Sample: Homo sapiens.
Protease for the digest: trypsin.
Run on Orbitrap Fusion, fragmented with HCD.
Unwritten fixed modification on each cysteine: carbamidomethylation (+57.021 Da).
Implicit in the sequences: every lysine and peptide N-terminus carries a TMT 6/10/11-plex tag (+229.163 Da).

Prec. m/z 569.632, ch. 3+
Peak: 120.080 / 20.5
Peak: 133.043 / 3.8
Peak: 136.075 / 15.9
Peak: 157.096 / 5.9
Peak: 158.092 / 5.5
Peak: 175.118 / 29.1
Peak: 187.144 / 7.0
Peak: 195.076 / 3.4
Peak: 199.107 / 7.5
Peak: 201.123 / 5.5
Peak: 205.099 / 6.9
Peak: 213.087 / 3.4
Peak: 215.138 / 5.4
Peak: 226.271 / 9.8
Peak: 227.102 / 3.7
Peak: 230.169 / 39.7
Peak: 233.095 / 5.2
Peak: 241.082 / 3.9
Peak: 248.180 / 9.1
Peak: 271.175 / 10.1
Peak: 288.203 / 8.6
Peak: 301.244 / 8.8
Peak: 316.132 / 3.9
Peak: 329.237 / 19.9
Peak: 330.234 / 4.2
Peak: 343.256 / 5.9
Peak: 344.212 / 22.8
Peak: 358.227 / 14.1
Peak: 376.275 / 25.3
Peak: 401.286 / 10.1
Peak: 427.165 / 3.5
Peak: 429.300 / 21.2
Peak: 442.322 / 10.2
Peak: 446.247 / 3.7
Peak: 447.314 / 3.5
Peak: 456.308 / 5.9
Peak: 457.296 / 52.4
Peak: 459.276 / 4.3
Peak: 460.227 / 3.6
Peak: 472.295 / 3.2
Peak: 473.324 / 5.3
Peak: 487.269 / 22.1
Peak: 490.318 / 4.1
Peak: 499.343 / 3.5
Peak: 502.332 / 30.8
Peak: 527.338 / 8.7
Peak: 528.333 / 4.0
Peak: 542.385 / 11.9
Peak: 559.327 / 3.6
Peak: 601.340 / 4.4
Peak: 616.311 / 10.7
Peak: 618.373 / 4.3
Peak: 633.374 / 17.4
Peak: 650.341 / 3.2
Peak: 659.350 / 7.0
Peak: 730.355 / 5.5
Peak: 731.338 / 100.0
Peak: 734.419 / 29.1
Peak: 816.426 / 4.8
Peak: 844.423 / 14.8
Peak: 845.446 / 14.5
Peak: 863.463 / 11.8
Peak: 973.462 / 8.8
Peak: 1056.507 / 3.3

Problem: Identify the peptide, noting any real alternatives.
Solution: QEEDLETMTILR - 0.99

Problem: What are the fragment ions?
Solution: 158.09 y1-NH3 | 175.12 y1 | 187.14 internal TI-CO | 205.10 internal TM-CO | 215.14 internal TI | 230.17 tag ion | 233.10 internal TM | 271.18 y2-NH3 | 288.20 y2 | 330.23 a1 | 358.23 b1 | 401.29 y3 | 459.28 a2 | 487.27 b2 | 502.33 y4 | 616.31 b3 | 633.37 y5 | 731.34 b4 | 734.42 y6 | 816.43 a5 | 844.42 b5 | 845.45 y7-H2O | 863.46 y7 | 973.46 b6 | 1056.51 b7-H2O